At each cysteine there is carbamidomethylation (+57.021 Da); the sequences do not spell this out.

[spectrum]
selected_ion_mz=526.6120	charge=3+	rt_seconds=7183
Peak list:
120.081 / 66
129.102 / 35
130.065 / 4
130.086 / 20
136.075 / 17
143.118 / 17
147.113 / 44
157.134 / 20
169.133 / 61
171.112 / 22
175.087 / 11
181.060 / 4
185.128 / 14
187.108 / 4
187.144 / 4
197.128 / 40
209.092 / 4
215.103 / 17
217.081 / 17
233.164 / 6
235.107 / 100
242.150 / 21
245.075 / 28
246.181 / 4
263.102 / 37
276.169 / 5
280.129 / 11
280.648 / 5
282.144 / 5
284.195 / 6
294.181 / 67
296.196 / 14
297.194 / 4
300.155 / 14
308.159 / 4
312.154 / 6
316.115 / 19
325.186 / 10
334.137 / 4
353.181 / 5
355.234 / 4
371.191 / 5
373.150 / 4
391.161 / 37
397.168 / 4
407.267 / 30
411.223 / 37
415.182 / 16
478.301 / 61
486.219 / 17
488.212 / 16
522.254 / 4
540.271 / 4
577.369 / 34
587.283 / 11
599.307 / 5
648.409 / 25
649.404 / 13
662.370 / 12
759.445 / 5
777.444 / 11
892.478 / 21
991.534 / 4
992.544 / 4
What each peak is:
- 147.113: y1
- 294.181: y2
- 407.267: y3
- 478.301: y4
- 577.369: y5
- 648.409: y6
- 777.444: y7
- 892.478: y8
- 991.534: y9
- 263.102: b2
- 391.161: b3
- 488.212: b4
- 587.283: b5
- 129.102: y1-H2O
- 130.086: y1-NH3
- 276.169: y2-H2O
- 759.445: y7-H2O
- 373.150: b3-H2O
- 235.107: a2
- 143.118: internal AV-CO
- 157.134: internal AL-CO
- 169.133: internal PV-CO
- 171.112: internal AV
- 185.128: internal AL
- 187.108: internal VD-CO
- 197.128: internal PV
- 215.103: internal VD
- 217.081: internal DE-CO
- 242.150: internal AVA
- 245.075: internal DE
- 282.144: internal EAV-H2O
- 284.195: internal VAL
- 296.196: internal PVV
- 300.155: internal EAV
- 316.115: internal DEA
- 325.186: internal QPV
- 355.234: internal AVAL
- 371.191: internal EAVA
- 411.223: internal PVVD
- 415.182: internal VDEA
- 120.081: F immonium
- 992.544: y9 13C
Potential peptides:
1. DFQPVVDEAVALFK (99%)
Modifications: none
Error: +0.3 ppm
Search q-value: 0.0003
Neutral mass: 1576.814 Da

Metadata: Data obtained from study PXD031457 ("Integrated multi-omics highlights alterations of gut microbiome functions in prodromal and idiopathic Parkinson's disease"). Proteins were cut into peptides with trypsin. Analysis was carried out on Q Exactive HF.